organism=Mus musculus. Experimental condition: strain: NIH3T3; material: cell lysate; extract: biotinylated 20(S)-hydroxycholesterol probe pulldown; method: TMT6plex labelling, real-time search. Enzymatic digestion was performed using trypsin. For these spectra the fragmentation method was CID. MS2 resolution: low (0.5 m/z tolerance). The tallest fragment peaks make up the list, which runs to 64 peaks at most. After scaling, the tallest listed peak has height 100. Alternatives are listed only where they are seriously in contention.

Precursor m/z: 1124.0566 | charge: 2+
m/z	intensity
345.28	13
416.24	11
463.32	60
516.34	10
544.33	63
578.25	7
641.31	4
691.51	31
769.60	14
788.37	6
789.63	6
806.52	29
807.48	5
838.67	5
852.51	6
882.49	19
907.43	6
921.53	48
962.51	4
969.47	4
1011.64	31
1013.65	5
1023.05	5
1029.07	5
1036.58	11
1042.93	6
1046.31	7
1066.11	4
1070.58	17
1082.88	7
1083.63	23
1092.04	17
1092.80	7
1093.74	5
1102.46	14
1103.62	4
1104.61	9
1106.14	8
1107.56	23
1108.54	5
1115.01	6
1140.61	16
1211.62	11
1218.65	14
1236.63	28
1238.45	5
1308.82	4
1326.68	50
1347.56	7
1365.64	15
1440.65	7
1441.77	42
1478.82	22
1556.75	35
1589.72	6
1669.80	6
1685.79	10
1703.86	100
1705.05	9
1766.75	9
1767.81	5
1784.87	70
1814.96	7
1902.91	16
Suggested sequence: [+229.1629]-DAQPQLEEADDDLDSK[+229.1629], 99%
Formula: C88[13C]8H153N21[15N]2O38
Backbone bonds with an ion: 14 of 15
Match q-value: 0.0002
Organism: Mus musculus
Observed mass: 2246.099 Da
Order not shown by the fragments: S15-K16
Labelled peaks: 345.28 b1; 416.24 b2; 463.32 y2; 516.34 a3; 544.33 b3; 578.25 y3; 641.31 b4; 691.51 y4; 769.60 b5; 806.52 y5; 807.48 y5 isotope; 852.51 y13(2+); 882.49 b6; 921.53 y6; 1011.64 b7; 1036.58 y7; 1107.56 y8; 1108.54 y8 isotope; 1115.01 parent-H2O(2+); 1140.61 b8; 1211.62 b9; 1218.65 y9-H2O; 1236.63 y9; 1308.82 b10-H2O; 1326.68 b10; 1347.56 y10-H2O; 1365.64 y10; 1441.77 b11; 1478.82 y11; 1556.75 b12; 1589.72 y12-NH3; 1669.80 b13; 1685.79 y13-H2O; 1703.86 y13; 1705.05 y13 isotope; 1766.75 b14-H2O; 1784.87 b14; 1814.96 y14-NH3; 1902.91 y15